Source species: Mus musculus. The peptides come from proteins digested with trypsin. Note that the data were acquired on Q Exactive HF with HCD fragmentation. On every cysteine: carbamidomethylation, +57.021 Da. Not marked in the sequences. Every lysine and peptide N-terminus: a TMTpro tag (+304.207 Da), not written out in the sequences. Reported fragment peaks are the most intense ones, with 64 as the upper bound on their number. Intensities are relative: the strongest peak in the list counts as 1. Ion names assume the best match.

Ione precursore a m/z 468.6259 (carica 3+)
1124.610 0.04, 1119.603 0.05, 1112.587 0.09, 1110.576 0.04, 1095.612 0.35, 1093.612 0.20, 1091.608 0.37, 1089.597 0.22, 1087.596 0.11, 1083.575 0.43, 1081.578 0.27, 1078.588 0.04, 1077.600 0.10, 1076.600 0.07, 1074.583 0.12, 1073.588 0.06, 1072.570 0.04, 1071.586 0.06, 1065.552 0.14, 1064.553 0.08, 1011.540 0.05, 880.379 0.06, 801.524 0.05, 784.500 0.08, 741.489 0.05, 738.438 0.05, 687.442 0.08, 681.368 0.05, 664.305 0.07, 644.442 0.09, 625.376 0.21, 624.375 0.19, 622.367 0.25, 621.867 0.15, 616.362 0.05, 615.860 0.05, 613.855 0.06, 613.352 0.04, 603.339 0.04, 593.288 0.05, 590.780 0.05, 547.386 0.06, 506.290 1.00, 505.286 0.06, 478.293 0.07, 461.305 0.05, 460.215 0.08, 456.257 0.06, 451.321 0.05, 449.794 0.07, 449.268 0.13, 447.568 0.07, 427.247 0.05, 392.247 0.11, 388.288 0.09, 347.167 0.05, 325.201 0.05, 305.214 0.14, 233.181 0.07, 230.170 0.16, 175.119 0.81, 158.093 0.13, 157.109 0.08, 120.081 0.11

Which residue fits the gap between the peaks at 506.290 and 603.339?
The match is proline (P): gap 97.049, residue mass 97.053.

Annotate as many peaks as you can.
157.109 y1-H2O, 158.093 y1-NH3, 175.119 y1, 305.214 intact tag, 392.247 b1, 449.268 b2, 449.794 y5 2+, 478.293 a3, 506.290 b3, 603.339 b4, 687.442 y3-NH3, 784.500 y4-NH3, 801.524 y4

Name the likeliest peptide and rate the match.
SGGPPPKR
ID confidence: 99%

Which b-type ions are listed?
b1, b2, b3 and b4.

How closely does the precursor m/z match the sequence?
Taking 468.6253 as the calculated m/z, the error equals +1.2 ppm.

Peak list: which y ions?
y1, y4 and y5.

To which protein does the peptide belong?
RNA-binding motif protein, X chromosome (Rbmx, Q9WV02), residues 157 to 164; it is shared, with other genes numbering 2.